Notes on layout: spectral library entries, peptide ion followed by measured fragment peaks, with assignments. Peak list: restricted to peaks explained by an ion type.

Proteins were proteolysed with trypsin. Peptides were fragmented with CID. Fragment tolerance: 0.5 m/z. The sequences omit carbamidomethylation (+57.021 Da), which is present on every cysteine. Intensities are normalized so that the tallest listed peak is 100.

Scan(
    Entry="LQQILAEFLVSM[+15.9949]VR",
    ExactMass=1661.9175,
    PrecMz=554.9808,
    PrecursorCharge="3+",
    mass_to_charge=[175.0, 274.0, 360.8, 421.0, 422.0, 434.2, 472.3, 498.9, 508.0, 528.8, 534.0, 578.4, 607.0, 608.1, 621.9, 667.1, 668.2, 686.4, 695.5, 943.3, 944.2],
    i=[7, 42, 7, 23, 9, 8, 20, 6, 41, 100, 34, 59, 39, 17, 23, 15, 7, 57, 23, 15, 11],
    ann=["y(1)", "y(2)", "y(6)++", "y(3)", "y(3) M+1", "y(7)++", "b(8)++", "y(8)++", "y(4)", "b(9)++", "y(9)++", "b(10)++", "y(5)", "y(5) M+1", "b(11)++", "b(6)", "b(6) M+1", "b(12)-H2O++", "b(12)++", "b(8)", "b(8) M+1"]
)
Chance of being right: 0.99

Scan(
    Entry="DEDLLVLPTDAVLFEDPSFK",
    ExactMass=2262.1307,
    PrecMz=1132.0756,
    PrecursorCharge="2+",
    mass_to_charge=[473.0, 478.1, 479.1, 586.1, 587.0, 593.1, 657.1, 667.1, 685.1, 686.1, 722.1, 780.1, 781.0, 798.1, 799.1, 869.0, 952.4, 982.1, 983.1, 1281.3, 1394.3, 1395.3, 1465.2, 1578.3, 1677.4, 1678.5, 1785.4],
    i=[8, 11, 5, 13, 6, 5, 5, 6, 48, 19, 6, 9, 4, 55, 25, 11, 5, 18, 12, 8, 11, 8, 100, 51, 15, 10, 6],
    ann=["b(4)", "y(4)", "y(4) M+1", "b(5)", "b(5) M+1", "y(5)", "a(6)", "b(6)-H2O", "b(6)", "b(6) M+1", "y(6)", "b(7)-H2O", "b(7)-H2O M+1", "b(7)", "b(7) M+1", "y(7)", "y(17)++", "y(8)", "y(8) M+1", "b(12)", "b(13)", "b(13) M+1", "y(13)", "y(14)", "y(15)", "y(15) M+1", "b(16)"]
)
Chance of being right: 0.99